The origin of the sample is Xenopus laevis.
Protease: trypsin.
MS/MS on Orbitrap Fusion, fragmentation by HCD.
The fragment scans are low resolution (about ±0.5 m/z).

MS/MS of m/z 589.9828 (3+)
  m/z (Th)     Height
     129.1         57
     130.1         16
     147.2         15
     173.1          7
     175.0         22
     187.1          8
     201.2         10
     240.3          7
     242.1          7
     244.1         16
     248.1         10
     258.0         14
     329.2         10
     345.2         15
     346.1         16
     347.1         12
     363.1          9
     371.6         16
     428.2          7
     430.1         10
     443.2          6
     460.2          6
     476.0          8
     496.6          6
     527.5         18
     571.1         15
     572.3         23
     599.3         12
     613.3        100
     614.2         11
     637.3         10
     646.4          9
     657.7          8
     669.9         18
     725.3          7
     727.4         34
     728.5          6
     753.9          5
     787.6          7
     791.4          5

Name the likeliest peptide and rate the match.
* GEKDIPGLTDNTVPRR, 0.99

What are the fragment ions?
175.0 -> y1, 428.2 -> y3, 613.3 -> y11(2+), 669.9 -> y12(2+), 727.4 -> y13(2+), 791.4 -> y14(2+), 187.1 -> b2, 430.1 -> b4, 725.3 -> y6-NH3, 571.1 -> y15(3+) or b11(2+)

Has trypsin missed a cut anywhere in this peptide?
The enzyme failed to cut after K3 and R15, giving a count of 2.

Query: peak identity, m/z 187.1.
The signal at m/z 187.1 is annotated b2: the first 2 residues (GE), charge 1+.

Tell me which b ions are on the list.
b2 and b4.

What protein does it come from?
Small ribosomal subunit protein eS6 (rps6, P39017), residues 117 to 132 (shared; other genes: 1).